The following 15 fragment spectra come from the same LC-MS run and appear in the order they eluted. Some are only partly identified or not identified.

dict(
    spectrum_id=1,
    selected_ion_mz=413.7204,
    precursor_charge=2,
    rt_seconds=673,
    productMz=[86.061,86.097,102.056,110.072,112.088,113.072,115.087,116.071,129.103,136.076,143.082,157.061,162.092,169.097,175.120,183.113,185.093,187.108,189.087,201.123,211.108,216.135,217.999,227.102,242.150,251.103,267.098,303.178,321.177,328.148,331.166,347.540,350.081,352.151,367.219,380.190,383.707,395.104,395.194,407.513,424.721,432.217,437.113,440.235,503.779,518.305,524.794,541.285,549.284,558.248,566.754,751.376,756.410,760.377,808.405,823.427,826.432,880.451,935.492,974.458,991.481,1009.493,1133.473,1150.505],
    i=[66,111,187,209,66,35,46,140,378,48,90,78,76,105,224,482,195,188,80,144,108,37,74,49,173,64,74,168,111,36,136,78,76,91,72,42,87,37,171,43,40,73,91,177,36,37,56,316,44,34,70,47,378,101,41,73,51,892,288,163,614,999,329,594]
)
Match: no confident match

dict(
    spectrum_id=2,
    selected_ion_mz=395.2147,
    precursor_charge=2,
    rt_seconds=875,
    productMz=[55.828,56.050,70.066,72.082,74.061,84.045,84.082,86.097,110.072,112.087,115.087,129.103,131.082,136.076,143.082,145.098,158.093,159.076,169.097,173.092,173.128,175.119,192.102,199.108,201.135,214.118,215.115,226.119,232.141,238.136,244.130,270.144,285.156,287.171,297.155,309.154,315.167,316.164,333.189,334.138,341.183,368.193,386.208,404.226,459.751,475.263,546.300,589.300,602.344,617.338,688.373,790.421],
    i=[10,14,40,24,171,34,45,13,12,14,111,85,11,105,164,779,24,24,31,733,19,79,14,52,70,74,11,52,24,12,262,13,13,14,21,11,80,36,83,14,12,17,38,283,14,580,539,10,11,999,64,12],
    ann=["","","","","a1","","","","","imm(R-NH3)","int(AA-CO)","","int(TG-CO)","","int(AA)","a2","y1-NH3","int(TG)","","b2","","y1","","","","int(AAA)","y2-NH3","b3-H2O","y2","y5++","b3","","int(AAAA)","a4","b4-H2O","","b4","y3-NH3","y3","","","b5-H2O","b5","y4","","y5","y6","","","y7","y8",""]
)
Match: TAAAAATGR
Conf.: 0.99
Other possibilities: none close
Backbone bonds with an ion: 8 of 8 | Source protein: Amyloid beta precursor like protein 2 (APLP2, Q06481)

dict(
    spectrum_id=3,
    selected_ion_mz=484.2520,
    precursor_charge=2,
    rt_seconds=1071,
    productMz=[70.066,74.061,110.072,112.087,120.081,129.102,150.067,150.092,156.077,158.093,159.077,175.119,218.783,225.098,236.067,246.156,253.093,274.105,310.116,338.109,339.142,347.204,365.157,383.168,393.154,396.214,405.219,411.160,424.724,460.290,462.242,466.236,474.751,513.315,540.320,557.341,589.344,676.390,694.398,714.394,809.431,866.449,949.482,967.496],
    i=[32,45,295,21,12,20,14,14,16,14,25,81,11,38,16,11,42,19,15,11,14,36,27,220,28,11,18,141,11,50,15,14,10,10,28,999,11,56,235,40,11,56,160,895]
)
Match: unknown

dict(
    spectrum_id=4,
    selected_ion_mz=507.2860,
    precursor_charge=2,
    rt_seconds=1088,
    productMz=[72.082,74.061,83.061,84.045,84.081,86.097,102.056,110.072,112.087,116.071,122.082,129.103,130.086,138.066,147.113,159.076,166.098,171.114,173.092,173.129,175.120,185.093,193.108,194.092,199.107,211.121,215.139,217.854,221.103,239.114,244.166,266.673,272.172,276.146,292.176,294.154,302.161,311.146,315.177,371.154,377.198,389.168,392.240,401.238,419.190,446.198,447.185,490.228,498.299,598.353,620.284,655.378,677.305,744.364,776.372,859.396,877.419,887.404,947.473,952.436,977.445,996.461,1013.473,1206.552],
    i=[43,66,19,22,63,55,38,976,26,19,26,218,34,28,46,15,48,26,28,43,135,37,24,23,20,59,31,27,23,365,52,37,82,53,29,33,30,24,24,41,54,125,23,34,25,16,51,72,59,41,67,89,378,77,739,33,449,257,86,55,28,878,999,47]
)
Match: not identified
Part of the spectrum fits: HTVGGGEMAR (2+, m/z 507.74): y1 175.120, b2 239.114, y3 377.198, y6 620.284, y7 677.305, y8 776.372, y9 877.419

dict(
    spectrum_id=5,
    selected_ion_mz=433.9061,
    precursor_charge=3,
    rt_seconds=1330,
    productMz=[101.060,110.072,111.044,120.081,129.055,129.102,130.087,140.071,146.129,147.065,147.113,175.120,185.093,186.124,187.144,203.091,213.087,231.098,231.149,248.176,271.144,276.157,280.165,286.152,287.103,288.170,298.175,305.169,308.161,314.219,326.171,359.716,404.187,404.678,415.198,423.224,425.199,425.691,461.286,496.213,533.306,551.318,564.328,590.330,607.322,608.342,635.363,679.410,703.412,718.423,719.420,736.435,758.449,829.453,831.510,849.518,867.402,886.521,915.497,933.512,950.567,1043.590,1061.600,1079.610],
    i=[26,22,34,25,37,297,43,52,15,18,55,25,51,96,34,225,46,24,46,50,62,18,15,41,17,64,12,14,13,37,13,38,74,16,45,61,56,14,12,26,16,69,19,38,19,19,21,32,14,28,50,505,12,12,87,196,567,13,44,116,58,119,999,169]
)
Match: none found

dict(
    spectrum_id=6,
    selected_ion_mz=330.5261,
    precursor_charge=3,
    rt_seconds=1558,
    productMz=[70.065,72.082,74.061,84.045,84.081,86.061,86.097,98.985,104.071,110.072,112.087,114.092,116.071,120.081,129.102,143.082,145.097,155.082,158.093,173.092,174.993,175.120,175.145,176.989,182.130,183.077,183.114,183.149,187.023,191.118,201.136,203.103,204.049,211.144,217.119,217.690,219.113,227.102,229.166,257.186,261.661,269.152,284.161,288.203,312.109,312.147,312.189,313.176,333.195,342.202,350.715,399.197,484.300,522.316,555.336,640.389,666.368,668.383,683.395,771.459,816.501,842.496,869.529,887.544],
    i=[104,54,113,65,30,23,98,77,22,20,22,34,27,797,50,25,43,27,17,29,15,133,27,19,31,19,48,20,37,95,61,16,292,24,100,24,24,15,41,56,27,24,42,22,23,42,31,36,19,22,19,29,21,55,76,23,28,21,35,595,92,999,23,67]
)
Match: none found

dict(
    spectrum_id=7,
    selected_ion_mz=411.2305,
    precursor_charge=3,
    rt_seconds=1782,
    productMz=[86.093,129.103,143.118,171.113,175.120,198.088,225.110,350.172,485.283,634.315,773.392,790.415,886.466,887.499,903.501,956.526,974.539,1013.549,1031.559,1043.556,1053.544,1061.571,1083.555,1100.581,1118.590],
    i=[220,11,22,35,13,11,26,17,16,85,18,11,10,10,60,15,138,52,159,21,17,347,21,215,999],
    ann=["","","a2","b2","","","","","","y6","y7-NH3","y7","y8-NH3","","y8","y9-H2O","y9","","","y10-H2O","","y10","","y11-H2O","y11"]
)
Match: LGSALRPSTSRS
Conf.: 0.95
Other possibilities: none close
Backbone bonds with an ion: 6 of 11 | Source protein: Vimentin (VIM, P08670)

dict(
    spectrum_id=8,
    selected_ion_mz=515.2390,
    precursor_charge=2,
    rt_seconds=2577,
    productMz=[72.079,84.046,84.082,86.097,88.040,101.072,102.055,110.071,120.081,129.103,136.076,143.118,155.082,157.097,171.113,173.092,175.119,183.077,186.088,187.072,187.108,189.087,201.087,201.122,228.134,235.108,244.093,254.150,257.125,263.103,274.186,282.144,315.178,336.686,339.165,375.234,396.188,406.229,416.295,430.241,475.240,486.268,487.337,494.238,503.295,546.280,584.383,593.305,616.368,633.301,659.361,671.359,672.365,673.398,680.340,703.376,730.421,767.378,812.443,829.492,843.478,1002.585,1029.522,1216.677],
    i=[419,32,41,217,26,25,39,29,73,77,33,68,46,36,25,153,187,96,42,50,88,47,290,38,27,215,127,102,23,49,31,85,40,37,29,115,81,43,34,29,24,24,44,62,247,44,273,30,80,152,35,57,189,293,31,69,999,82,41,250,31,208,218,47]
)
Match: no reliable match
Part of the spectrum fits: EAVGGLQTVR (2+, m/z 515.29): y1 175.119, b2 201.087, y2 274.186, y3 375.234, y4 503.295, y6 673.398, y7 730.421, y8 829.492

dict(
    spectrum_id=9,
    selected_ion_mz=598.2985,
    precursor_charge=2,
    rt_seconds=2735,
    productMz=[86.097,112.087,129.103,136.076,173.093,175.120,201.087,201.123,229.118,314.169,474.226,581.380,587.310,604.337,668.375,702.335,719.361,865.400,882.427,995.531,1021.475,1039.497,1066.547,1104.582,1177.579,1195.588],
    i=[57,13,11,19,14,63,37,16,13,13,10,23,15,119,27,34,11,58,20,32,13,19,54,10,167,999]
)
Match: none found

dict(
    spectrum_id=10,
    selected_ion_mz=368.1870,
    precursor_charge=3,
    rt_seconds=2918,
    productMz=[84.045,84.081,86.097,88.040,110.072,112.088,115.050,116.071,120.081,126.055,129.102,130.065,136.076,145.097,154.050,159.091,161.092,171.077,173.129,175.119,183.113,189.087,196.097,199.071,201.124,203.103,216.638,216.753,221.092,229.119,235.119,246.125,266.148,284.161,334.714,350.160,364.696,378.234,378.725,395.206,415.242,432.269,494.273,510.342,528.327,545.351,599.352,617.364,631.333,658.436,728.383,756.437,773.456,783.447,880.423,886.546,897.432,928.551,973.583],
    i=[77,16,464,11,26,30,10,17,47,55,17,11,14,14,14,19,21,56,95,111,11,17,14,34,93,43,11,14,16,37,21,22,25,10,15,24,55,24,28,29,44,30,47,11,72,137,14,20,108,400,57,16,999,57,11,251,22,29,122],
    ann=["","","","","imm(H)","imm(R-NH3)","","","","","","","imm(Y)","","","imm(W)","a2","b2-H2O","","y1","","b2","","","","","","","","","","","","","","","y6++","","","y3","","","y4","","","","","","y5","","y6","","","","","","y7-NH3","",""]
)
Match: TSWPHVGYR
Conf.: 0.90
Other possibilities: none close
Backbone bonds with an ion: 6 of 8 | Source protein: Dual E2 ubiquitin-conjugating enzyme/E3 ubiquitin-protein ligase BIRC6 (BIRC6, Q9NR09)

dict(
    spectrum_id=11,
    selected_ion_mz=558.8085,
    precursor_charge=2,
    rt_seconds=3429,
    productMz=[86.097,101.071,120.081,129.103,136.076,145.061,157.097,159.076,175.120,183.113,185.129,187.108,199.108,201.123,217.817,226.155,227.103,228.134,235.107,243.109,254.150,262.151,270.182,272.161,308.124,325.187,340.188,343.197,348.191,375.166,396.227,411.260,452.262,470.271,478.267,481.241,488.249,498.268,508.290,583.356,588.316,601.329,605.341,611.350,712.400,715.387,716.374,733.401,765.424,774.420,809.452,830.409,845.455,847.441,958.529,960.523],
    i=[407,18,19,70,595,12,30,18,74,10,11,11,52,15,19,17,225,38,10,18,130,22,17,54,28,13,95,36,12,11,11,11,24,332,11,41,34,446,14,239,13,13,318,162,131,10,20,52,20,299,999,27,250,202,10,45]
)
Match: unidentified

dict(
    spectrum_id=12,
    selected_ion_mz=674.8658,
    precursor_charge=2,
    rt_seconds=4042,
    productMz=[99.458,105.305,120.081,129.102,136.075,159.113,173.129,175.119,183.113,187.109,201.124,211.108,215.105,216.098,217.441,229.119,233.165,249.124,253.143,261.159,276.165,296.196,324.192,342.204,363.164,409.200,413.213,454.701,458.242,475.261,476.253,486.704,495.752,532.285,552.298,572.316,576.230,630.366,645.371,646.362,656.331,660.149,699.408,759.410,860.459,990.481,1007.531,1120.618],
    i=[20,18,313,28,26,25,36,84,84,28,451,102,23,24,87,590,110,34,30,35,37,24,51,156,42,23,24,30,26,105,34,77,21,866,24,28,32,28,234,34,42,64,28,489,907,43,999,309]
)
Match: unassigned

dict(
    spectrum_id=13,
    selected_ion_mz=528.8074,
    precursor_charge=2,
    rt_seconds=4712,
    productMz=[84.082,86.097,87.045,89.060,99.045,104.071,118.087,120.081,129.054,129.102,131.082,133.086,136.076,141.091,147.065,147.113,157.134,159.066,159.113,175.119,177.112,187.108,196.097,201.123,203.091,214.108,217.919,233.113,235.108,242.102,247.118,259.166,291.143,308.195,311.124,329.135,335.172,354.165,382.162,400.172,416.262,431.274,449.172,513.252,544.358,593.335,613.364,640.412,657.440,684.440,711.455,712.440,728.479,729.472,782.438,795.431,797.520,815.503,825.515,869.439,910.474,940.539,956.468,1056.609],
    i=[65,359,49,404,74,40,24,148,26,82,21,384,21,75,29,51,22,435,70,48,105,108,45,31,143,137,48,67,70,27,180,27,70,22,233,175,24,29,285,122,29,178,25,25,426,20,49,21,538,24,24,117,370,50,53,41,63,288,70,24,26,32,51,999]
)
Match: no peptide assigned

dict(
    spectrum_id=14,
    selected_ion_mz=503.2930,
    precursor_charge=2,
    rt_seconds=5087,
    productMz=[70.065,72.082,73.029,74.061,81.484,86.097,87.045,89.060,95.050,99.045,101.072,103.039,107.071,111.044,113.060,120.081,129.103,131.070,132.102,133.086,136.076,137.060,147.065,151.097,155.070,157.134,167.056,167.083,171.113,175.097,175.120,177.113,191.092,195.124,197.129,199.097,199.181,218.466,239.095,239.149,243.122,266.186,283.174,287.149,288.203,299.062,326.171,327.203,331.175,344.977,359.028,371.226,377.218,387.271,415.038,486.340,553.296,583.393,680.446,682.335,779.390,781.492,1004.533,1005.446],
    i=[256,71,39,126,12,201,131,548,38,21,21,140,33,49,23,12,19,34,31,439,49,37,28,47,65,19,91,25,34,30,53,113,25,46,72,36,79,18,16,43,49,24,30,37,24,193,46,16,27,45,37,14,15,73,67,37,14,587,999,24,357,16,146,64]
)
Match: no reliable match

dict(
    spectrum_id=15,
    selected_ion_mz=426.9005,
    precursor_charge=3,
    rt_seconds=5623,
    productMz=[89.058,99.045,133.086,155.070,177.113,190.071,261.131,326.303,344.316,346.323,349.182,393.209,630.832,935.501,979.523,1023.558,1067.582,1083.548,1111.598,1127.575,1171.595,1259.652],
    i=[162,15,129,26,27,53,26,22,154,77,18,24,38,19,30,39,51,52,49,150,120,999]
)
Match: unassigned

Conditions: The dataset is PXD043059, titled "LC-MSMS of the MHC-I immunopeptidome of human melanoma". Sample: Homo sapiens. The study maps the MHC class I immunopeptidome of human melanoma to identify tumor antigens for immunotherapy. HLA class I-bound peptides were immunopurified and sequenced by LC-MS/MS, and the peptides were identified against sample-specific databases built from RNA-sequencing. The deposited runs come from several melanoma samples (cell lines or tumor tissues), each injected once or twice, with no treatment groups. The sample: extract: MHC class I immunoprecipitated peptides. No enzymatic digestion preceded the measurement of these peptides. Acquisition instrument: orbitrap.